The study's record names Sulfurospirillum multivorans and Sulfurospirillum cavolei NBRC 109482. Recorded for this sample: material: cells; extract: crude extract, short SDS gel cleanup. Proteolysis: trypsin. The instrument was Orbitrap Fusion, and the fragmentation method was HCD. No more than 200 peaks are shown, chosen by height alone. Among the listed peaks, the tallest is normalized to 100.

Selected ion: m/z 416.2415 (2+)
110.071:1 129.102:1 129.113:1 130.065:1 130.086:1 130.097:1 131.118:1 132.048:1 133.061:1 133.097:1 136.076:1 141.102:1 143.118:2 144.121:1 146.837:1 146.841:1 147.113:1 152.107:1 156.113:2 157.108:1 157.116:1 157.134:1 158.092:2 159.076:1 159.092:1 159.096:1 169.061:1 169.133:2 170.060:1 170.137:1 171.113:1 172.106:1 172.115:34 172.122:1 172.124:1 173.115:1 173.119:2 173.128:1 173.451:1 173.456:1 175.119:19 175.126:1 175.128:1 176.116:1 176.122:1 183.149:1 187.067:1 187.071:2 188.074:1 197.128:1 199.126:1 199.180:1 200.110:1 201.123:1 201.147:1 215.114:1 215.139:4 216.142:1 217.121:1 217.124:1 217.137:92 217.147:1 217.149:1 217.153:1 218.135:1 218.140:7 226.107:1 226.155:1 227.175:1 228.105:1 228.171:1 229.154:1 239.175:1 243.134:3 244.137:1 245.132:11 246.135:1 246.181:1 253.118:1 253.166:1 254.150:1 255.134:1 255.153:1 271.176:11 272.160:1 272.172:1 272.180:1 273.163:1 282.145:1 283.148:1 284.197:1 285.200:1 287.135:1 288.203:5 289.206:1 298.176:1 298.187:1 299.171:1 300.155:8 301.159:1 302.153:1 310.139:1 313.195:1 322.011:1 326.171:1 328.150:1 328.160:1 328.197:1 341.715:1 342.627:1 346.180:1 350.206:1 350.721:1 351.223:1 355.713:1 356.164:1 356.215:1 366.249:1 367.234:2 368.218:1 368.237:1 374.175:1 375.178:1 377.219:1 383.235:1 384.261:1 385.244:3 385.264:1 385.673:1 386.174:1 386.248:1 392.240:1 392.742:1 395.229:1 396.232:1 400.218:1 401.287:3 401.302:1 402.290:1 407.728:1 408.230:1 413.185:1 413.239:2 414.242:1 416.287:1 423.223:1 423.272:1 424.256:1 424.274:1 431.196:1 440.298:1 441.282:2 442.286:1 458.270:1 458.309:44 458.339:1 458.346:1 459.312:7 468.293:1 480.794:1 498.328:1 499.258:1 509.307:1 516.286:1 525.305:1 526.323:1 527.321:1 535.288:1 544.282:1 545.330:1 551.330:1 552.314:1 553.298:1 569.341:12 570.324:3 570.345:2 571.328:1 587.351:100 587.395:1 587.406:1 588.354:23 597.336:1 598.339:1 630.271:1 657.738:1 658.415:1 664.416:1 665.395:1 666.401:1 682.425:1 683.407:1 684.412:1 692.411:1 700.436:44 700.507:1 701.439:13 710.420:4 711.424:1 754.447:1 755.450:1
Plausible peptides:
* MLEGIIR [99%]
Mods: none
Formula: C36H66N10O10S
Precursor error: +0.0 ppm
Bonds covered: 6 of 6
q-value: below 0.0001
Measured neutral mass: 830.468 Da
Residues whose order the peaks leave open: none
Peak labels: y1 = 175.119, y2 = 288.203, y3 = 401.287, y4 = 458.309, y5 = 587.351, y6 = 700.436, y6(2+) = 350.721, b2 = 245.132, b3 = 374.175, b4 = 431.196, b5 = 544.282, y1-H2O = 157.108, y1-NH3 = 158.092, y2-NH3 = 271.176, y3-NH3 = 384.261, y4-H2O = 440.298, y4-NH3 = 441.282, y5-H2O = 569.341, y5-NH3 = 570.324, y6-H2O = 682.425, y6-NH3 = 683.407, y6-H2O(2+) = 341.715, b3-H2O = 356.164, b4-H2O = 413.185, a2 = 217.137, a3 = 346.180, a5 = 516.286, precursor-NH3(2+) = 407.728, int(GI-CO) = 143.118, int(EG-CO) = 159.076, int(EG-H2O) = 169.061, int(GI) = 171.113, int(EG) = 187.071, int(II-CO) = 199.180, int(LE-CO) = 215.139, int(II) = 227.175, int(LE) = 243.134, int(LEG-H2O) = 282.145, int(GII) = 284.197, int(LEG) = 300.155, int(LEGI) = 413.239, imm R = 129.113, int(GI-CO) iso1 = 144.121, y1-NH3 iso1 = 159.096, int(EG) iso1 = 188.074, int(LE-CO) iso1 = 216.142, int(LE) iso1 = 244.137, b2 iso1 = 246.135, y2-NH3 iso1 = 272.180, int(LEG-H2O) iso1 = 283.148, int(GII) iso1 = 285.200, y2 iso1 = 289.206, int(LEG) iso1 = 301.159, y6(2+) iso1 = 351.223, b3 iso1 = 375.178, y3-NH3 iso1 = 385.264, y3 iso1 = 402.290, precursor-NH3(2+) iso1 = 408.230, int(LEGI) iso1 = 414.242, y4-NH3 iso1 = 442.286, y4 iso1 = 459.312, y5-H2O iso1 = 570.345, y5-NH3 iso1 = 571.328, y5 iso1 = 588.354, y6-NH3 iso1 = 684.412, y6 iso1 = 701.439